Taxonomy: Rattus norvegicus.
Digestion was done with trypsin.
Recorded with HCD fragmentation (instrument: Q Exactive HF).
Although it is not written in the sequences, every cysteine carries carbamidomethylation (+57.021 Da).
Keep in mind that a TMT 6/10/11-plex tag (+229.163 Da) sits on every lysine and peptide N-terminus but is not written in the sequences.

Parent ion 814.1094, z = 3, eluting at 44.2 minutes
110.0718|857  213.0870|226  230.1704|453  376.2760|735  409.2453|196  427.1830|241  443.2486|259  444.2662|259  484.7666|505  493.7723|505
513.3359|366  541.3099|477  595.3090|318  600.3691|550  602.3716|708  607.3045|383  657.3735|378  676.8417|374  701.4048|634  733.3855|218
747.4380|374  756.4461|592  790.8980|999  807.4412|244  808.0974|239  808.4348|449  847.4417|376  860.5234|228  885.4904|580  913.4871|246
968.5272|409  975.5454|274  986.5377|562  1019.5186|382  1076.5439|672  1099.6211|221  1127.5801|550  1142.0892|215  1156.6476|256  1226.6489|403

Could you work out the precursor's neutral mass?
The m/z less the proton mass (1.00728), all multiplied by 3, is 2439.306 Da.

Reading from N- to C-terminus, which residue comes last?
Lysine, K.

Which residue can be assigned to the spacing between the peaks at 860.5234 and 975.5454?
The step is 115.0220; aspartate (D) has residue mass 115.0269 and matches it.

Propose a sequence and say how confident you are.
KDDEENYLDLFSHK
Match confidence: 0.99

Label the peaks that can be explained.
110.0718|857 [H immonium]  213.0870|226 [?]  230.1704|453 [intact tag]  376.2760|735 [y1]  409.2453|196 [b3(2+)]  427.1830|241 [?]  443.2486|259 [?]  444.2662|259 [?]  484.7666|505 [?]  493.7723|505 [?]
513.3359|366 [y2]  541.3099|477 [?]  595.3090|318 [b6(2+)]  600.3691|550 [y3]  602.3716|708 [?]  607.3045|383 [?]  657.3735|378 [?]  676.8417|374 [b7(2+)]  701.4048|634 [?]  733.3855|218 [b8(2+)]
747.4380|374 [y4]  756.4461|592 [?]  790.8980|999 [b9(2+)]  807.4412|244 [?]  808.0974|239 [precursor-H2O(3+)]  808.4348|449 [precursor-NH3(3+)]  847.4417|376 [b10(2+)]  860.5234|228 [y5]  885.4904|580 [?]  913.4871|246 [?]
968.5272|409 [?]  975.5454|274 [y6]  986.5377|562 [?]  1019.5186|382 [?]  1076.5439|672 [?]  1099.6211|221 [?]  1127.5801|550 [?]  1142.0892|215 [?]  1156.6476|256 [?]  1226.6489|403 [?]

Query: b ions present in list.
b3, b6, b7, b8, b9 and b10.

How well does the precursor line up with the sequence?
The mass error is +7.1 ppm, as the calculated m/z is 814.1036.

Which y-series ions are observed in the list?
y1, y2, y3, y4, y5 and y6.

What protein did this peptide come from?
KH domain-containing, RNA-binding, signal transduction-associated protein 1 (Khdrbs1, Q91V33), residues 139 to 152.